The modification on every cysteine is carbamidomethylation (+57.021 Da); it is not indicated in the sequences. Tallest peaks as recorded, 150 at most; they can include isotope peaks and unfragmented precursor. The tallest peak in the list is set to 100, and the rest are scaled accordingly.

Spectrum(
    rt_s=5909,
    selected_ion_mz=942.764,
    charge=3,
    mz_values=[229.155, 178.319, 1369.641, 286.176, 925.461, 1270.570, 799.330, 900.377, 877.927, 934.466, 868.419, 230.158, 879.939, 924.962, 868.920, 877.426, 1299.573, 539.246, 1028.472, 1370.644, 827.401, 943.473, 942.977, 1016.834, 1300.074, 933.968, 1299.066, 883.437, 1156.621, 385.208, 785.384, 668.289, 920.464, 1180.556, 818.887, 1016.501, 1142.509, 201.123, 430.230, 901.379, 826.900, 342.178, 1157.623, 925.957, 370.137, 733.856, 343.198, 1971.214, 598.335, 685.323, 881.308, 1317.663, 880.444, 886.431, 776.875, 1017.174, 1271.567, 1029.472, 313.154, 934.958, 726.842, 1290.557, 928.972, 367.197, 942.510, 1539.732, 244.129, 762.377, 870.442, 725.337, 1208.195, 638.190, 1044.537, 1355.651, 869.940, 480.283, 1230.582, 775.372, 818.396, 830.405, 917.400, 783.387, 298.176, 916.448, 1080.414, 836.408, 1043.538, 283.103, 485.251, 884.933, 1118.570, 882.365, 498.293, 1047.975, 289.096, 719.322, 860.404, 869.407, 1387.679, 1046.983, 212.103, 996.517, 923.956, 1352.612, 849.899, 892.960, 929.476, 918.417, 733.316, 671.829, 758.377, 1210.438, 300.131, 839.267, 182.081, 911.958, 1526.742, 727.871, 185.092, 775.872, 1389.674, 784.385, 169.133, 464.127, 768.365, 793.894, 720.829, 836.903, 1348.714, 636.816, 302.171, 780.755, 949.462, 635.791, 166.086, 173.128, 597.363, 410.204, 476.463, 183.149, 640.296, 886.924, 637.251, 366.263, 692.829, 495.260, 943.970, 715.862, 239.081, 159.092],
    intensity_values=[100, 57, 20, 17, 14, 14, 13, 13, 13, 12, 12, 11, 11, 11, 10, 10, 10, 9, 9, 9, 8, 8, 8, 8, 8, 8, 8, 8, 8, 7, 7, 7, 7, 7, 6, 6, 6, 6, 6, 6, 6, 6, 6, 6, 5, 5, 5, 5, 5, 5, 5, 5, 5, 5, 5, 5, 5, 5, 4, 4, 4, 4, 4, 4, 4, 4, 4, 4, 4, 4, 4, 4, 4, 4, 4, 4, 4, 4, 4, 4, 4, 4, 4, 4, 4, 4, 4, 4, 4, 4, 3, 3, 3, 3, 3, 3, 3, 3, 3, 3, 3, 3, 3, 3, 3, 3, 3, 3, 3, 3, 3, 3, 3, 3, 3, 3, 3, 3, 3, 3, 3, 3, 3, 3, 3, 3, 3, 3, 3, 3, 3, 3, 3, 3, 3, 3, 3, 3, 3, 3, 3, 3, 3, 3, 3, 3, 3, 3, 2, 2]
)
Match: EAENDVLHCVAFAVPKSSSNEEVM[+15.9949]F picked at isotope +1 (confidence 0.30)
Fragment annotation: {"166.086": "y1", "635.791": "y11++", "685.323": "y12++", "826.900": "b15++", "827.401": "b15++ M+1", "925.461": "b17-H2O++", "925.957": "b17-H2O++ M+1", "934.466": "b17++", "1270.570": "y11", "1271.567": "y11 M+1", "1352.612": "y12-NH3", "1369.641": "y12", "1370.644": "y12 M+1"}

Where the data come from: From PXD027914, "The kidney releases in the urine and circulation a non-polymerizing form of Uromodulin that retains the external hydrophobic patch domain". In terms of species, the sample is from Homo sapiens. Recorded for this sample: method: Orbitrap Fusion Lumos, chymotrypsin digest, EThcD. The protease used was chymotrypsin. Dissociation method: HCD.